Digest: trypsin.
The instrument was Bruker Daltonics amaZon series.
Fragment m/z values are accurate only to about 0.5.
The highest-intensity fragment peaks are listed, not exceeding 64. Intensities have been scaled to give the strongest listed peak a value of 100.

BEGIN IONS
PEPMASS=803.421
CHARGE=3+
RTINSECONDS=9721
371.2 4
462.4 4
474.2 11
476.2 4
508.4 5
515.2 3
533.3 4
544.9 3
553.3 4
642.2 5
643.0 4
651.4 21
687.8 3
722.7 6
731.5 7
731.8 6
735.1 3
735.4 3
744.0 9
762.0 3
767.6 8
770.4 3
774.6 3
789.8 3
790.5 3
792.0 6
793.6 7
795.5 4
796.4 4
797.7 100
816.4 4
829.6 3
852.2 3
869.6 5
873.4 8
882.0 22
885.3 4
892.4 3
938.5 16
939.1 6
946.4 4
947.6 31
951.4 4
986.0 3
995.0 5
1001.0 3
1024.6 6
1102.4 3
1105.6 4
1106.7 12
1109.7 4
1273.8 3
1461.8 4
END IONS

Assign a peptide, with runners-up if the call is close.
GC[Carbamidomethyl]TTILFEGKPVGTPDAGVFWR - 99%

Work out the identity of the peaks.
  474.2 y8++
  508.4 y3
  515.2 b5-H2O
  533.3 b5
  651.4 y12++
  735.4 y6
  744.0 y14++
  793.6 b7
  797.7 precursor-H2O+++
  882.0 y16++
  938.5 y17++
  947.6 y8
  995.0 y18++
  1024.6 b20++
  1105.6 y10
  1461.8 b14

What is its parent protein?
Propionyl-CoA synthetase (DSCO28_44450, A0A5K7ZUI3, Desulfosarcina ovata), residues 301 to 322 (other genes whose proteins hold it: 1).

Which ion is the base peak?
m/z 797.7, ion precursor-H2O+++, the whole peptide after loss of water.

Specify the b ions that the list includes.
b5, b7, b14 and b20.

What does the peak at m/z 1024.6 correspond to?
The identity of the m/z 1024.6 peak is b20++: the first 20 residues (GCTTILFEGKPVGTPDAGVF), charge 2+.